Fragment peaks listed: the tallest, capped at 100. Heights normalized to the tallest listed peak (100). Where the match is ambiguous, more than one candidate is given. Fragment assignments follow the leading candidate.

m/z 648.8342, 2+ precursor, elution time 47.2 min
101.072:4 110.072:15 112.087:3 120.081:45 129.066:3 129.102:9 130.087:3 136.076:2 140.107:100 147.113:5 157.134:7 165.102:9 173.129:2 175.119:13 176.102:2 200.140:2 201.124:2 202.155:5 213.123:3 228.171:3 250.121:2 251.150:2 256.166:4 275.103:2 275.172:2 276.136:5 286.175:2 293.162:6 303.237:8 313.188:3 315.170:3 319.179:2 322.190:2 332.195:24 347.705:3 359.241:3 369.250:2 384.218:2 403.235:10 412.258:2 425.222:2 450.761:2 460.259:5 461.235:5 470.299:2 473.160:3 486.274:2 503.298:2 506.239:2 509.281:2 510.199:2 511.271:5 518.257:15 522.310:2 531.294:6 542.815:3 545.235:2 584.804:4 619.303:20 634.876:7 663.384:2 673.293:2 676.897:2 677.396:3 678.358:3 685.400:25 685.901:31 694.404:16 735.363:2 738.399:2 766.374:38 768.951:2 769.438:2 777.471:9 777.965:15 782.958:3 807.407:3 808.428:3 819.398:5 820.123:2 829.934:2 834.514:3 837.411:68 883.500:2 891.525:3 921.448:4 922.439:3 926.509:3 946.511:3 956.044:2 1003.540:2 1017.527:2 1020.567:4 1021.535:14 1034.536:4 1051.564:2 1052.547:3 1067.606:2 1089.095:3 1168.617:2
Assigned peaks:
  101.072 a2
  120.081 immonium F
  129.066 b2
  129.102 y1-H2O
  130.087 y1-NH3
  147.113 y1
  275.172 y2
  276.136 b3
  315.170 y3-NH3
  332.195 y3
  403.235 int(AFK(+56.03))
  460.259 b4
  461.235 y4
  503.298 a5
  511.271 y9++
  518.257 y5
  531.294 b5
  584.804 y10++
  619.303 y6
  678.358 b6
  766.374 y7
  819.398 b8-NH3
  837.411 y8
  1021.535 y9
  1168.617 y10
Peptide call: GAFK(+56.03)AFTGEGQK (90%)
Modified residues: propionylation on K4; Formula: C59H89N15O18; Monoisotopic mass: 1295.6510 Da; Mass error: +2.2 ppm; Cleavages seen: 10 of 11

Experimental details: The sample was prepared from Homo sapiens. Conditions of this sample: strain: U2OS; material: cells (histone gel bands from total extract). Cleaved with trypsin. Spectra were acquired by HCD fragmentation; the instrument was Q Exactive HF.